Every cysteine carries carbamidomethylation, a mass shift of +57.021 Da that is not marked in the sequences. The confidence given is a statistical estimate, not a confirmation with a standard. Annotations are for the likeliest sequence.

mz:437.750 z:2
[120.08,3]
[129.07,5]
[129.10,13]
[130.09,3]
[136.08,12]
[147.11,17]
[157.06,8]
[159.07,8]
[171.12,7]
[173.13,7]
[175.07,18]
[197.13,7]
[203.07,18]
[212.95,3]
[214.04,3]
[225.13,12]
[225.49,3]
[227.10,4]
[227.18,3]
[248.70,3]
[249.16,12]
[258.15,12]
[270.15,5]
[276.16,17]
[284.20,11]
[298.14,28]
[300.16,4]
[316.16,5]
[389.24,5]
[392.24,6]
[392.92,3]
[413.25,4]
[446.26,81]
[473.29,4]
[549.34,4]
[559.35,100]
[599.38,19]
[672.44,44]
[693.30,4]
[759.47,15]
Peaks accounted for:
m/z 129.10: y(1)-H2O
m/z 130.09: y(1)-NH3
m/z 147.11: y(1)
m/z 171.12: LG internal
m/z 175.07: a(2)
m/z 203.07: b(2)
m/z 227.18: LL internal
m/z 258.15: y(2)-H2O
m/z 276.16: y(2)
m/z 284.20: LLG internal
m/z 298.14: b(3)-H2O
m/z 300.16: GLE internal
m/z 316.16: b(3)
m/z 389.24: y(3)
m/z 413.25: LGLE internal
m/z 446.26: y(4)
m/z 559.35: y(5)
m/z 672.44: y(6)
m/z 759.47: y(7)
Leading candidate: N[Deamidated]SLLGLEK
Probability: 99%
Modifications: deamidation on N1; Chemical formula: C38H67N9O14; Share of listed intensity explained: 75%; Precursor neutral mass: 873.485 Da

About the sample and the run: The sample material stems from Homo sapiens. Cleaved with trypsin. Ions fragmented via HCD.